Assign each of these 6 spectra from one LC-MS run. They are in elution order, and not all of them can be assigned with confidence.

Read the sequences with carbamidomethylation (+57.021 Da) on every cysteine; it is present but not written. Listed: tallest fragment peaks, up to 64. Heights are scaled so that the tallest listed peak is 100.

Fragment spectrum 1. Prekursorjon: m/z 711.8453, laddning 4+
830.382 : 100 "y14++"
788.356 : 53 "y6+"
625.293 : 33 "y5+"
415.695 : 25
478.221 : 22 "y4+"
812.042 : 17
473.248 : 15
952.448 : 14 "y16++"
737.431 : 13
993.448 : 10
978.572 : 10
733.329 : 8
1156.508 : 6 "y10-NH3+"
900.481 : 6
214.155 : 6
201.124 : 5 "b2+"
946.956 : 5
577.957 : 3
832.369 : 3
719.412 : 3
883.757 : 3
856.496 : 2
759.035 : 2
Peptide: VTAGPGINTEPFWGKDGNTLYFTSDR picked at isotope +1
Match probability: 55%
Neutral mass: 2843.352 Da (M+1 peak)

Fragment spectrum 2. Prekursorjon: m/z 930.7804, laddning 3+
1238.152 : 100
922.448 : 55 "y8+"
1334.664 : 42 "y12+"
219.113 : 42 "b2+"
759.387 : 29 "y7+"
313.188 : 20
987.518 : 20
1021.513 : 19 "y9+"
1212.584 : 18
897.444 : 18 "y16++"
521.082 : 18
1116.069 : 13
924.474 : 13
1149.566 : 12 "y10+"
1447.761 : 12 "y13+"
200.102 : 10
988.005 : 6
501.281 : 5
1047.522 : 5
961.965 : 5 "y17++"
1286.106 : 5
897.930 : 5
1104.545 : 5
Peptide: AFFTDNGLESCVLGQQVYGGHGYIR picked at isotope +2
Match probability: 55%
Competing matches: AFFTDN(deam)GLESCVLGQQVYGGHGYIR picked at isotope +1 (prob. 30%)
A deamidated peptide is hard to tell from a heavier isotope of the unmodified one.
Protein match: 3-methylmercaptopropionyl-CoA dehydrogenase (PP_3554, Q88H11) | Position in protein: 400-424 | Neutral mass: 2789.319 Da (M+2 peak)

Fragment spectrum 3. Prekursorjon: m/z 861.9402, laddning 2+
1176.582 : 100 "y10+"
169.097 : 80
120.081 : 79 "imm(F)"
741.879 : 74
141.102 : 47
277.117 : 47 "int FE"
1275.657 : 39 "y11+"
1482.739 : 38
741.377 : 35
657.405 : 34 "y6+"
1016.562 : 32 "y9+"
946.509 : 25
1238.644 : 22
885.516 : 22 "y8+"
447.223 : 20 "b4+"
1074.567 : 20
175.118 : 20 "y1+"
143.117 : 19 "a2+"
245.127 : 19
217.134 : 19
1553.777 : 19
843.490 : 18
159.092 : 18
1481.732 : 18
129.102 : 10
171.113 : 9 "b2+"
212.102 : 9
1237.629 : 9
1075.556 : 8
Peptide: AVFEVCMEVAQAIVR picked at isotope +1
Match probability: 99%
Modified residues: only the fixed ones | Protein match: Arginine biosynthesis bifunctional protein ArgJ (argJ, P59612) | Position in protein: 259-273 | Neutral mass: 1721.866 Da (M+1 peak)

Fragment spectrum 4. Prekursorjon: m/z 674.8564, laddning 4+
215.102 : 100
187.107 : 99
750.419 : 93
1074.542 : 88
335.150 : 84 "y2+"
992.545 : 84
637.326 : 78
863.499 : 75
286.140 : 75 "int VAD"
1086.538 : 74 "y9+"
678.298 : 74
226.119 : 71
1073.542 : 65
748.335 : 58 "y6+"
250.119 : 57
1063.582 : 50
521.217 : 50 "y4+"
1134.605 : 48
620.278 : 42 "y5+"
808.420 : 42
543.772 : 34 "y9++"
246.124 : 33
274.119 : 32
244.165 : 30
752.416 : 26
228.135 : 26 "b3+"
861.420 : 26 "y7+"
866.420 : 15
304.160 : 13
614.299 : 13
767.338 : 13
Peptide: GAVAALVEREVADVDLPQLQVADCR picked at isotope +2
Match probability: 90%
Modified residues: only the fixed ones | Protein match: UDP-N-acetylmuramoyl-tripeptide--D-alanyl-D-alanine ligase (murF, Q88N80) | Position in protein: 62-86 | Neutral mass: 2695.396 Da (M+2 peak)

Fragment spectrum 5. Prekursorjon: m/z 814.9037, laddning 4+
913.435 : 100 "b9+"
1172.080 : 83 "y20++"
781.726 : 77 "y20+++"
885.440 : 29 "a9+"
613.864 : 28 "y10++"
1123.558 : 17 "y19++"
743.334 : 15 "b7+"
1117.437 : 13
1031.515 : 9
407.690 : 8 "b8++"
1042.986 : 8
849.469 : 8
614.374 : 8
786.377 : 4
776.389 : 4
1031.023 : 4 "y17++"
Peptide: DTRPDSAAVPGQDDNLFDDWRLPLTAELK picked at isotope +1
Match probability: 60%
Neutral mass: 3255.586 Da (M+1 peak)

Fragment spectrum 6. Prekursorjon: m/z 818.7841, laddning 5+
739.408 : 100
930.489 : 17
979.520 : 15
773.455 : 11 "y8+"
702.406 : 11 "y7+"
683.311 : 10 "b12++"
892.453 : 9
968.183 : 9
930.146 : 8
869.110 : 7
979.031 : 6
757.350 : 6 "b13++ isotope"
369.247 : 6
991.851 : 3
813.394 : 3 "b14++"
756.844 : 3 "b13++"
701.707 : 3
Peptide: DGHNIVDHNTYVFLGDGCMM(ox)EGISHEVASLAGTLGLNK picked at isotope +2
Match probability: 25%
Competing matches: DGHNIVDHNTYVFLGDGCM(ox)MEGISHEVASLAGTLGLNK picked at isotope +2 (prob. 25%)
Same sequence; the site is what is uncertain.
Neutral mass: 4088.884 Da (M+2 peak)

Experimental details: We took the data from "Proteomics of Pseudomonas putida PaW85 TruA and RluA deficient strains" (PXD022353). The sample comes from Pseudomonas putida KT2440. Sample conditions: strain: PaW85 (KT2440 isogenic); material: whole cells; genotype: truA deletion; medium: M9 glucose + casamino acids; time: mid-log phase. Proteins were proteolysed with trypsin. Source instrument: LTQ Orbitrap XL.